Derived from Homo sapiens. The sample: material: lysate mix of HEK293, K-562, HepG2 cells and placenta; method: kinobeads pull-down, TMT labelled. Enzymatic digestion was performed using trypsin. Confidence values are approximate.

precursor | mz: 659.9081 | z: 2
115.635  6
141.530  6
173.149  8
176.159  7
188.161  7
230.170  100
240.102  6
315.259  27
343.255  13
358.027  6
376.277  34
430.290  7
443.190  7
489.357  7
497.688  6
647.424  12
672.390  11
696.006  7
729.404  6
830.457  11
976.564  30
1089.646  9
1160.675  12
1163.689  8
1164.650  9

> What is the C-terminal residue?
Residue: lysine (K).

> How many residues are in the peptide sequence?
It contains 8 residues.

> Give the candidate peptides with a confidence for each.
1. [TMT6plex]-LSNQGTIK[TMT6plex] [99%]

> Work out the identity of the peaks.
whole tag (230.170), a1 (315.259), b1 (343.255), y1 (376.277), b2 (430.290), y2 (489.357), y4 (647.424), b4 (672.390), b5 (729.404), b6 (830.457), y7 (976.564)

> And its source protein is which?
Cyclin-G-associated kinase (GAK, O14976), residues 181 to 188.